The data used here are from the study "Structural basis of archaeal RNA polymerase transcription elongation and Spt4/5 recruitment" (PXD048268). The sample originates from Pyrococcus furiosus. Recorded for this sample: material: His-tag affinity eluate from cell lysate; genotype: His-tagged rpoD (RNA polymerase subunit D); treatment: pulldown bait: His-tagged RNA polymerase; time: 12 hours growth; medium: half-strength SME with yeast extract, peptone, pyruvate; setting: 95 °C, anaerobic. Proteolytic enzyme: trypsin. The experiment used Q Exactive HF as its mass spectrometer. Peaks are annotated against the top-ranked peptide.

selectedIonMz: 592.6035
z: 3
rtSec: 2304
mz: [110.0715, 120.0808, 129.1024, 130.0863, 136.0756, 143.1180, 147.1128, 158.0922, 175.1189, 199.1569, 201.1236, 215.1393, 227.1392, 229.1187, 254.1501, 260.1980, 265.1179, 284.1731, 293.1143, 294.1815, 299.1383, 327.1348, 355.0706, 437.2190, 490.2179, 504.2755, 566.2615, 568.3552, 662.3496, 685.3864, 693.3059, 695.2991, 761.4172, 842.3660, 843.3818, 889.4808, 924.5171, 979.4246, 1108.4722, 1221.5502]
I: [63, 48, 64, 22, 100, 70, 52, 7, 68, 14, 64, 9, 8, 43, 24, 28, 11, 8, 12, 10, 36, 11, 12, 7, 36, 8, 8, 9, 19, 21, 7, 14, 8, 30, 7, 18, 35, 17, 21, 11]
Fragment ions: 175.1189 -> y1; 437.2190 -> y3; 566.2615 -> y4; 695.2991 -> y5; 842.3660 -> y6; 979.4246 -> y7; 490.2179 -> y7^2; 1108.4722 -> y8; 1221.5502 -> y9; 229.1187 -> b2; 158.0922 -> y1-NH3; 201.1236 -> a2; 265.1179 -> int. EY-CO; 293.1143 -> int. EY; 299.1383 -> int. YY-CO; 327.1348 -> int. YY; 110.0715 -> immonium H; 120.0808 -> immonium F; 136.0756 -> immonium Y
Top candidate: VEYYLEHFEEFDR
Confidence: firm
Close rivals: -
Mods: none
Elemental formula: C83H110N18O26
Bonds covered: 9 of 12
Protein match: Vitamin B12-dependent ribonucleoside-diphosphate reductase (rnr, E7FHX6)
Species: Pyrococcus furiosus